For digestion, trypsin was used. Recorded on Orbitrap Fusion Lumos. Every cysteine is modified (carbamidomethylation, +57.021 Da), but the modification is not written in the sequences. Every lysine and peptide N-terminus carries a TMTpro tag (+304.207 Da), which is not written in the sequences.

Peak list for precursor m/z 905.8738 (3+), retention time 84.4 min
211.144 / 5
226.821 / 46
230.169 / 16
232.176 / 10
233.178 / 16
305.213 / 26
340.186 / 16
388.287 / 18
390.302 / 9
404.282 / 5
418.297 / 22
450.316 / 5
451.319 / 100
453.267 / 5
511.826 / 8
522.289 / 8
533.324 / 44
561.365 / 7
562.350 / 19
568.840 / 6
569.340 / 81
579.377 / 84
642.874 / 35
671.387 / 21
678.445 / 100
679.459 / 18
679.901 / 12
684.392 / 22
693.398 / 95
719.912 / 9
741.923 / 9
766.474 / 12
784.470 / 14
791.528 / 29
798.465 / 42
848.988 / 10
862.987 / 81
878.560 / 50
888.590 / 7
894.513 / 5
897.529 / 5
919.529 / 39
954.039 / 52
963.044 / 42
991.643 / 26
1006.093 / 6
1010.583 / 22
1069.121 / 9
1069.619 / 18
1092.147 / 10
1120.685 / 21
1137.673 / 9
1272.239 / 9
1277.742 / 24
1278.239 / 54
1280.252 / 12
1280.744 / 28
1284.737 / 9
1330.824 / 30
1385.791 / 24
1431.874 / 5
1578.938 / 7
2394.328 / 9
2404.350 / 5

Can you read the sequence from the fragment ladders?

The precursor m/z of 905.8738 at charge 3+ translates to a neutral mass of 2714.600 Da.

y ladder, starting at 19.018 for water plus a proton, read from the C-terminus:
y1 451.319: +432.301 = K(+304.21)
y2 579.377: +128.058 = Q
y3 678.445: +99.068 = V
y4 791.528: +113.083 = L/I
y5 878.560: +87.032 = S
y6 991.643: +113.083 = L/I
y7 1120.685: +129.042 = E
y9 1330.824: +210.139 = possibly L/I + P
y10 1431.874: +101.050 = T
y11 1578.938: +147.064 = F
MH+ - last y ion: 1136.67 = an unassigned stretch

b ions in order from the N-terminus, measured from a proton (1.007):
b1 418.297: +417.290 = L/I with the terminal +304.21
b2 533.324: +115.027 = D
b? 1137.673: +604.349 = an unassigned stretch
b? 1284.737: +147.064 = F
b? 1385.791: +101.054 = T

Result: LD{604.349}FT{210.139}ELSLVQK, incomplete where a mass is shown. Leu and Ile weigh the same, so both are written L.

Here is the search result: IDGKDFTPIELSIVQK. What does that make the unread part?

604.349 = GK(tmtpro)D (calculated 604.351)
210.139 = PI (calculated 210.137)
Calculated mass 2714.604 Da; observed 2714.600 Da.

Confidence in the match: 99%
Peaks accounted for:
211.144 int. PI
305.213 tag ion
340.186 int. PIE
390.302 a1
418.297 b1
451.319 y1
453.267 int. PIEL
511.826 b4 2+
533.324 b2
561.365 y2-H2O
562.350 a3
569.340 b5 2+
579.377 y2
642.874 b6 2+
678.445 y3
684.392 b7-H2O 2+
693.398 b7 2+
741.923 b8 2+
791.528 y4
798.465 b9 2+
862.987 b10 2+
878.560 y5
919.529 b11 2+
954.039 b12-H2O 2+
963.044 b12 2+
991.643 y6
1010.583 b13-H2O 2+
1069.121 b14 2+
1069.619 b14 2+ 13C
1092.147 y14 2+
1120.685 y7
1137.673 b5
1284.737 b6
1330.824 y9
1385.791 b7
1431.874 y10
1578.938 y11